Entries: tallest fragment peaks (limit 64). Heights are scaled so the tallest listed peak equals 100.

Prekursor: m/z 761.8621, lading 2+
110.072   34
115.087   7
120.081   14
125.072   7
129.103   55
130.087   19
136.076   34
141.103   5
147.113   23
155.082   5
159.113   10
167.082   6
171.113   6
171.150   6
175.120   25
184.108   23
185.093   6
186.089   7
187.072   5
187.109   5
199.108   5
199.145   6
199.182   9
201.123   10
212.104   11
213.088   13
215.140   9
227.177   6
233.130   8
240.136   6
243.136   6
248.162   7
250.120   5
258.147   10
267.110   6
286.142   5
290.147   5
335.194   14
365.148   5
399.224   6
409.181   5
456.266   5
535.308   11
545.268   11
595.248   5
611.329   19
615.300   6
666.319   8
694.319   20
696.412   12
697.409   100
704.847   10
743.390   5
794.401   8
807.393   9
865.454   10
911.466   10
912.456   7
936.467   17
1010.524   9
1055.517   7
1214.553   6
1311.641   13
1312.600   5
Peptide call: NPPDYAAC(cam)VSISTK
Probability correct: 0.90
Elemental formula: C65H103N17O23S
Theoretical neutral mass: 1521.7133 Da
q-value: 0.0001
Protein: Putative K(+)-stimulated pyrophosphate-energized sodium pump (ppa, Q1PZR6)
Measured neutral mass: 1521.710 Da
Stretches of unproven order: D4-Y5, C8-V9, S10-I11
Interpreted peaks:
129.10  y1-H2O
136.08  immonium Y
184.11  a2
147.11  y1
130.09  y1-NH3
936.47  y9
335.19  y3
1311.64  y12
212.10  b2
535.31  y5
704.85  y13^2+
865.45  y8
794.40  y7
248.16  y2
1214.55  y11

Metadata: Species listed for the study: Candidatus Kuenenia stuttgartensis and Candidatus Brocadia sapporoensis. Sample conditions: material: enrichment culture biomass. The enzyme used for digestion was trypsin. Instrument: Q Exactive; fragmentation: HCD.